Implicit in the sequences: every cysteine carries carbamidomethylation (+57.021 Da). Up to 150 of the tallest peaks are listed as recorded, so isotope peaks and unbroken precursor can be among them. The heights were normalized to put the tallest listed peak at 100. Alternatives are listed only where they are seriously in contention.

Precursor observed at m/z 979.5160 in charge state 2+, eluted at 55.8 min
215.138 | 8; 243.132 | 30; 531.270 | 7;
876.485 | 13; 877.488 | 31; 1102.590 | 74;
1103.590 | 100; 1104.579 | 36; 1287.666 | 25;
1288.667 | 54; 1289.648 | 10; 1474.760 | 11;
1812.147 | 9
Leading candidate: ELLESVGQPEPGLYSLAR
Est. probability: 0.60
Alternative assignments: another sequence or form, probability 0.40
Fragment matches: 1103.590 = y10 M+1, 1102.590 = y10, 243.132 = b2, 1287.666 = y12, 876.485 = y8, 215.138 = a2

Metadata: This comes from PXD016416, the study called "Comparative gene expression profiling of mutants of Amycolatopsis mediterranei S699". Derived from Amycolatopsis mediterranei S699. Sample details: material: cells. Protease: trypsin. Tandem mass spectra were obtained on Q Exactive.